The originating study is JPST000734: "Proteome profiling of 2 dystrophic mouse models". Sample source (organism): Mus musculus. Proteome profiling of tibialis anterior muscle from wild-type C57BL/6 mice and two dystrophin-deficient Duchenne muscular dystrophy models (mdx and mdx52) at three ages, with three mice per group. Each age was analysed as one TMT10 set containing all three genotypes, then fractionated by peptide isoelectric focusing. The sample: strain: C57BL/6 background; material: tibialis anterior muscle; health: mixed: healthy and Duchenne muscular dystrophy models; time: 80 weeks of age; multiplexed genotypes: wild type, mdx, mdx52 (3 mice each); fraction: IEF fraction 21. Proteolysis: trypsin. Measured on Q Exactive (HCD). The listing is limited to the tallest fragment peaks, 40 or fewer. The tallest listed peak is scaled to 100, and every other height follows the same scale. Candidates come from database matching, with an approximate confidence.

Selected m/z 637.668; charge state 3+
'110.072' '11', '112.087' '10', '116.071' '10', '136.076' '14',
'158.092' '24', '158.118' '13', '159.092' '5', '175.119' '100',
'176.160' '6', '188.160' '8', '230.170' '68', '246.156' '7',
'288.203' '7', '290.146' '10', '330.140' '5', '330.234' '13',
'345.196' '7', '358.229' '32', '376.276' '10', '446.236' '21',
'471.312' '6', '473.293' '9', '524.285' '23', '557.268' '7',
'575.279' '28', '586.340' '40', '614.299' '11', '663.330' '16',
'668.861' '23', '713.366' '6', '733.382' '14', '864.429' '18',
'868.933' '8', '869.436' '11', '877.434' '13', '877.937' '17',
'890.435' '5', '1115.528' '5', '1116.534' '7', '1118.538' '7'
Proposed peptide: (+229.16)-QLDYDK(+229.16)DEVGDR (secure)
Monoisotopic mass: 1909.9787 Da
Explained intensity: 76%
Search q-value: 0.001
Protein match: Thrombospondin-2 (Thbs2, Q03350)
Neutral mass: 1909.982 Da
Residues the ladder does not order: Y4-D5, K6-D7, V9-G10
Labelled peaks:
| m/z | ion |
|---|---|
| 112.087 | R-NH3 immonium |
| 136.076 | Y immonium |
| 158.092 | y1-NH3 |
| 175.119 | y1 |
| 230.170 | tag ion |
| 290.146 | y2 |
| 330.140 | y3-NH3 |
| 330.234 | a1 |
| 358.229 | b1 |
| 446.236 | y4 |
| 471.312 | b2 |
| 473.293 | internal-DK(+229.16) |
| 524.285 | y7++ |
| 557.268 | y5-H2O |
| 575.279 | y5 |
| 586.340 | b3 |
| 663.330 | y9++ |
| 668.861 | b7++ |
| 733.382 | b8++ |
| 864.429 | b5 |
| 868.933 | b11++ |
| 869.436 | b11++ M+1 |